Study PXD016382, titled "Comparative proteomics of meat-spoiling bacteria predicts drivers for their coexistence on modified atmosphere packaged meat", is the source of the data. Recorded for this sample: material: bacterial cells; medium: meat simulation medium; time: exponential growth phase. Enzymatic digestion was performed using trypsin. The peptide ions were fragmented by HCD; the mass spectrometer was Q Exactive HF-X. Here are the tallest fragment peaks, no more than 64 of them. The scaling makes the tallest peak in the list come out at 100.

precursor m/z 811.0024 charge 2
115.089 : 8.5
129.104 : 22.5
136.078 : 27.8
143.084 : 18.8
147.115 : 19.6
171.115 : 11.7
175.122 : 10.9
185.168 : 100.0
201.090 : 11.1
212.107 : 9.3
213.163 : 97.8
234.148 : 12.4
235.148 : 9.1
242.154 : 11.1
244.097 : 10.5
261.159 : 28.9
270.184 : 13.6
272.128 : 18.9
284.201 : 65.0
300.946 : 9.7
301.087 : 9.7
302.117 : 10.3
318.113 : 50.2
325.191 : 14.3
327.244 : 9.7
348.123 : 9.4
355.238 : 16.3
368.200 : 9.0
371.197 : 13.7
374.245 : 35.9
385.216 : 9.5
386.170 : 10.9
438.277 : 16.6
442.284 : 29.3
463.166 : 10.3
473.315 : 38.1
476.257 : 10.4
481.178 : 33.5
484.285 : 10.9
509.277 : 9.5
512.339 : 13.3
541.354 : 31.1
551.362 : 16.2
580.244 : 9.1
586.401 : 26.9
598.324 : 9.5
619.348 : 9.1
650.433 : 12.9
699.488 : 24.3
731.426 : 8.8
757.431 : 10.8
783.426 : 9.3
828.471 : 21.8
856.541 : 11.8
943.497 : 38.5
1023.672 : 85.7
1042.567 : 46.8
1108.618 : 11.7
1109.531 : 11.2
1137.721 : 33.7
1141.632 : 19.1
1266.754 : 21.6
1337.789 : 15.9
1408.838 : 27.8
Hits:
1. IVAAENPNIIIVLNK: 99%
Mods: none
Molecular formula: C74H129N19O21
Explained intensity: 63%
Bond coverage: 11 of 14
Measured neutral mass: 1619.990 Da
Ions assigned:
mz,ion
185.168,a2
213.163,b2
1023.672,y9
284.201,b3
473.315,y4
374.245,y3
1137.721,y10
261.159,y2
1408.838,y13
586.401,y5
699.488,y6
129.104,y1-H2O
1266.754,y11
147.115,y1
272.128,int(AAE)
143.084,int(AA)
438.277,int(PNII)
355.238,b4
551.362,int(PNIII)
1337.789,y12
325.191,int(PNI)
371.197,int(VAAE)
512.339,y9^2
650.433,int(PNIIIV)
171.115,int(VA)
242.154,int(VAA)
201.090,int(AE)
484.285,b5
386.170,int(AAEN)
244.097,int(EN)
327.244,a4
598.324,b6
212.107,int(NP)
115.089,int(AA-CO)